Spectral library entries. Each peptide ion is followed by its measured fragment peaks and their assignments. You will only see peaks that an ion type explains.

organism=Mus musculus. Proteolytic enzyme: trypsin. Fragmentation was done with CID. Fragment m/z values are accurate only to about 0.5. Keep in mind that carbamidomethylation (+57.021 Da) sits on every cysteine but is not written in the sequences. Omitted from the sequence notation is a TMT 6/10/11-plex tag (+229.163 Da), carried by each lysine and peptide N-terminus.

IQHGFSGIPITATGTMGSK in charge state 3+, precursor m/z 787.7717
(376.28 0.237) <y1>,(463.27 0.293) <y2>,(478.81 0.254) <b7++>,(502.34 0.069) <y3-H2O>
(520.30 1.000) <y3>,(521.30 0.427) <y3 isotope>,(535.41 0.818) <b8++>,(583.81 0.090) <b9++>
(640.43 0.353) <b10++>,(646.93 0.743) <y11++>,(651.30 0.311) <y4>,(652.35 0.052) <y4 isotope>
(681.88 0.166) <b11-H2O++>,(691.05 0.265) <b11++>,(717.44 0.389) <b12-H2O++>,(726.46 0.414) <b12++>
(752.33 0.385) <y5>,(768.05 0.364) <b13-H2O++>,(775.77 0.583) <y14++>,(776.98 0.735) <b13++>
(781.68 0.140) <precursor-H2O+++>,(791.35 0.079) <y6-H2O>,(796.30 0.118) <b14-H2O++>,(805.53 0.241) <b14++>
(809.31 0.402) <y6>,(810.36 0.087) <y6 isotope>,(856.02 0.629) <b15++>,(877.57 0.078) <y16++>
(892.35 0.083) <y7-H2O>,(910.58 0.306) <y7>,(912.56 0.849) <b16-H2O++>,(921.61 0.994) <b16++>
(950.38 0.385) <b17++>,(963.43 0.055) <y8-H2O>,(981.50 0.098) <y8>,(993.61 0.520) <b18++>
(1069.48 0.752) <b8>,(1070.62 0.204) <b8 isotope>,(1082.59 0.150) <y9>,(1292.61 0.333) <y11>
(1293.68 0.088) <y11 isotope>
How sure: 99%

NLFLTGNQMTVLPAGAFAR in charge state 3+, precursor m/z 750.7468
(521.01 0.031) <y5>,(559.18 0.140) <b8++ or y11-NH3++>,(604.20 0.022) <b3>,(625.01 0.329) <b9++>
(666.12 0.110) <b10-H2O++>,(675.50 0.234) <b10++>,(689.16 0.715) <y7>,(690.15 0.363) <y7 isotope>
(715.70 1.000) <b11-H2O++>,(725.07 0.357) <b11++>,(744.80 0.178) <precursor-H2O+++>,(772.64 0.142) <b12-H2O++ or b12-NH3++>
(781.64 0.909) <b12++>,(802.25 0.431) <y8>,(803.30 0.175) <y8 isotope>,(818.26 0.048) <b5>
(819.30 0.022) <b5 isotope>,(894.06 0.023) <b15++>,(901.21 0.086) <y9>,(1002.29 0.107) <y10>
(1003.47 0.116) <b17++>,(1117.34 0.025) <b8>,(1118.16 0.020) <b8 isotope>,(1133.32 0.033) <y11>
How sure: 99%

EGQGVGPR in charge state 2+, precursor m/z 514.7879
(175.06 0.036) <y1>,(329.22 0.080) <y3>,(331.23 0.130) <a1>,(359.27 0.196) <b1>
(411.17 0.033) <y4-NH3>,(416.36 0.041) <b2>,(485.10 0.122) <y5>,(506.04 1.000) <precursor-H2O++>
(544.27 0.112) <b3>,(601.25 0.214) <b4>,(613.14 0.048) <y6>,(670.25 0.338) <y7>
(671.28 0.040) <y7 isotope>,(700.28 0.665) <b5>,(701.42 0.049) <b5 isotope>,(757.45 0.388) <b6>
(854.27 0.113) <b7>
How sure: 99%

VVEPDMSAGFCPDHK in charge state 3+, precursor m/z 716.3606
(257.29 0.166) <y2++>,(363.30 0.463) <y4++>,(376.23 0.413) <y1>,(443.40 0.457) <y5++>
(485.25 0.303) <b7-H2O++>,(494.41 0.153) <b7++>,(513.28 0.653) <y2>,(516.89 0.165) <y6++>
(545.17 0.235) <y7++>,(557.20 0.406) <b3>,(558.42 0.598) <b9++>,(580.65 0.176) <y8++>
(654.06 0.133) <b4>,(689.69 0.684) <y10++>,(710.51 0.674) <precursor-H2O+++>,(725.19 1.000) <y4>
(726.22 0.429) <y4 isotope>,(769.22 0.639) <b5>,(770.25 0.328) <b5 isotope>,(796.03 0.557) <y12++>
(885.20 0.395) <y5>,(886.44 0.509) <b14++>,(900.20 0.152) <b6>,(910.05 0.337) <y14++>
(987.32 0.214) <b7>,(1058.28 0.172) <b8>,(1059.31 0.138) <b8 isotope>,(1115.25 0.278) <b9>
(1116.31 0.229) <b9 isotope>,(1262.33 0.174) <b10>,(1422.40 0.154) <b11>
How sure: 99%

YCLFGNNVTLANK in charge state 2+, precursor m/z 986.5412
(376.27 0.094) <y1>,(490.30 0.079) <y2>,(544.26 0.063) <y3-NH3>,(553.17 0.091) <b2>
(561.38 0.140) <y3>,(562.35 0.049) <y3 isotope>,(666.25 0.117) <b3>,(674.22 0.107) <y4>
(775.35 0.233) <y5>,(776.51 0.088) <y5 isotope>,(870.44 0.057) <b5>,(874.43 0.047) <y6>
(978.37 1.000) <precursor-NH3++>,(1098.44 0.060) <b7>,(1159.60 0.117) <y9>,(1306.78 0.071) <y10>
(1394.61 0.056) <b10-NH3>
How sure: 99%